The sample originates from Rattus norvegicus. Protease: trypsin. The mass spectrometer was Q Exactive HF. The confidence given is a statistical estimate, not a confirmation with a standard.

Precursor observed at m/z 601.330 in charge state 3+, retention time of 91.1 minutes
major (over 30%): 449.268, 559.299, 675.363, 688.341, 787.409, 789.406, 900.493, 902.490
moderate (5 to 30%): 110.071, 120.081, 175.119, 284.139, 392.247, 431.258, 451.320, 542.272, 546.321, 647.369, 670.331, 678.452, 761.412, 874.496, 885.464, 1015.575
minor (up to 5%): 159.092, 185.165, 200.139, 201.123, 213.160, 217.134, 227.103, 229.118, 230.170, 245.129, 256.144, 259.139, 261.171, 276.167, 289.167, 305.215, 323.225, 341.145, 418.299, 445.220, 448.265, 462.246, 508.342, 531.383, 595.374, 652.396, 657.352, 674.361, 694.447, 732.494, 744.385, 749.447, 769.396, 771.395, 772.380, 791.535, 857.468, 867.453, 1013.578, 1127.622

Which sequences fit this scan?
1. [TMTpro]-SGPENLLVEPWTR (99%)

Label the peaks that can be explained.
175.119 = y1; 276.167 = y2; 462.246 = y3; 559.299 = y4; 688.341 = y5; 787.409 = y6; 900.493 = y7; 1013.578 = y8; 1127.622 = y9; 392.247 = b1; 449.268 = b2; 546.321 = b3; 675.363 = b4; 789.406 = b5; 902.490 = b6; 1015.575 = b7; 259.139 = y2-NH3; 445.220 = y3-NH3; 542.272 = y4-NH3; 670.331 = y5-H2O; 769.396 = y6-H2O; 431.258 = b2-H2O; 657.352 = b4-H2O; 771.395 = b5-H2O; 772.380 = b5-NH3; 885.464 = b6-NH3; 647.369 = a4; 761.412 = a5; 874.496 = a6; 185.165 = int LV-CO; 201.123 = int VE-CO; 213.160 = int LV; 227.103 = int PE; 229.118 = int VE; 256.144 = int PW-CO; 284.139 = int PW; 341.145 = int PEN; 159.092 = immonium W; 305.215 = intact tag

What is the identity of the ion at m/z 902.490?
The m/z 902.490 peak is b6, meaning the first 6 residues (SGPENL), charge 1+.

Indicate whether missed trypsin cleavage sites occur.
None.

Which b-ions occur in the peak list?
b1, b2, b3, b4, b5, b6 and b7.